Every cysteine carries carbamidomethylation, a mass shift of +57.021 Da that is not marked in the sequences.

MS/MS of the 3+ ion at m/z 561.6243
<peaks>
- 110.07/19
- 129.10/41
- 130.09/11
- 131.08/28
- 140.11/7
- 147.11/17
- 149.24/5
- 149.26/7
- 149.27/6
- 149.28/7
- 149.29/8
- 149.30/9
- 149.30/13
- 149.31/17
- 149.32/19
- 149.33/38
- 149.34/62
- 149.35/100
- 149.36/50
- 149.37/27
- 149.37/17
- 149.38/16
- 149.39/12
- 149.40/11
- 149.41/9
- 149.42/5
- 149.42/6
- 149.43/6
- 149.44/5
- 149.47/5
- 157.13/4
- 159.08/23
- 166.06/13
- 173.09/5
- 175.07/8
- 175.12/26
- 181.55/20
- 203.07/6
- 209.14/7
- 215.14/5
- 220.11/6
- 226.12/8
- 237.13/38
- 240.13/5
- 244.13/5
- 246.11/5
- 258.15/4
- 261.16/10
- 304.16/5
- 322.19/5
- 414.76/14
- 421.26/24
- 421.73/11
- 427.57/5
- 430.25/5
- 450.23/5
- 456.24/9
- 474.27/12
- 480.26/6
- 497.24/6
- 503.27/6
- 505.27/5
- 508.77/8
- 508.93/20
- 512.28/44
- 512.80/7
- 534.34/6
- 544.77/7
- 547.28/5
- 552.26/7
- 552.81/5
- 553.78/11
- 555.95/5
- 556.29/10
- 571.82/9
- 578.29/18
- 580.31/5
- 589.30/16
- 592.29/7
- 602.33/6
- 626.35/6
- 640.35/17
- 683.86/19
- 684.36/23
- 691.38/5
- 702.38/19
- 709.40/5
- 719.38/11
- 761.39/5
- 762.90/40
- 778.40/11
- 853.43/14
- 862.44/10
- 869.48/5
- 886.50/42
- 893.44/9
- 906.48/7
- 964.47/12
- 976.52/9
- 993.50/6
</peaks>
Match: SASASHQADIK(prop)EARR (confidence 0.80)
Measured neutral mass: 1681.851 Da
Peak labels:
110.07  immonium H
131.08  a2
159.08  b2
175.12  y1
246.11  b3
414.76  y6(2+)
508.93  y13(3+)
555.95  parent-NH3(3+)
556.29  parent-NH3(3+) isotope
571.82  y9(2+)
640.35  y10(2+)
683.86  y11(2+)
684.36  y11(2+) isotope
719.38  y12(2+)
762.90  y13(2+)

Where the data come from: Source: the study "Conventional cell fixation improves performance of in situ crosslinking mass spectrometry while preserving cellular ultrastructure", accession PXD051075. The study's record names Escherichia coli and Homo sapiens. Sample conditions: strain: A549; material: cells; treatment: no fixation; dose: 1 mM labeling reagent; time: 30 min labeling; medium: Ham's F-12K with 10% FBS. The peptides come from proteins digested with trypsin. For these measurements the instrument was Orbitrap Eclipse and fragmentation was done by HCD.